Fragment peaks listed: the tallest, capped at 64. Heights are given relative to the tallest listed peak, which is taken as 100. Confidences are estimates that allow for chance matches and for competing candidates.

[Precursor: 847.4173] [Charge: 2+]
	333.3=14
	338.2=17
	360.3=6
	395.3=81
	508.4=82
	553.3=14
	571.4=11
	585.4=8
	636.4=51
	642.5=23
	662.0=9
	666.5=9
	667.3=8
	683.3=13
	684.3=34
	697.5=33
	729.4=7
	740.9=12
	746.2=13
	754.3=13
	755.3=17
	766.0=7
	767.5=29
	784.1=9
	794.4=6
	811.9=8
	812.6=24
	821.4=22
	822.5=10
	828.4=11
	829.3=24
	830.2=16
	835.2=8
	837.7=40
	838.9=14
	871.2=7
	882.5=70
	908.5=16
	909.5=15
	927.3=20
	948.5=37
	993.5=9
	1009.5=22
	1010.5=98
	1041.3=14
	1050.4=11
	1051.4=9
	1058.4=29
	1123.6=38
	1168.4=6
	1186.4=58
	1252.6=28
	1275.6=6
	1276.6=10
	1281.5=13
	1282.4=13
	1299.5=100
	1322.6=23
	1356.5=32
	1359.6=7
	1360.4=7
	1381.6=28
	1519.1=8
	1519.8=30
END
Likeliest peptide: VNVEEIQDMQIGYR
How sure: almost certain, 99%
Other candidates: none
Modified residues: none
Elemental formula: C72H116N20O25S
Mass error: +3.5 ppm
Matched intensity: 63%
Measured neutral mass: 1692.820 Da
Ion assignments: 338.2 y2, 395.3 y3, 508.4 y4, 636.4 y5, 767.5 y6, 882.5 y7, 1010.5 y8, 1123.6 y9, 1252.6 y10, 1381.6 y11, 740.9 y12²⁺, 571.4 b5, 684.3 b6, 812.6 b7, 927.3 b8, 1058.4 b9, 1186.4 b10, 1299.5 b11, 1356.5 b12, 1519.8 b13, 993.5 y8-NH3, 553.3 b5-H2O, 666.5 b6-H2O, 794.4 b7-H2O, 1168.4 b10-H2O

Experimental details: Species listed for the study: Bathymodiolus thermophilus and Bathymodiolus azoricus. Conditions of this sample: material: gill tissue. Proteolytic enzyme: trypsin. The fragment scans are low resolution (about ±0.5 m/z).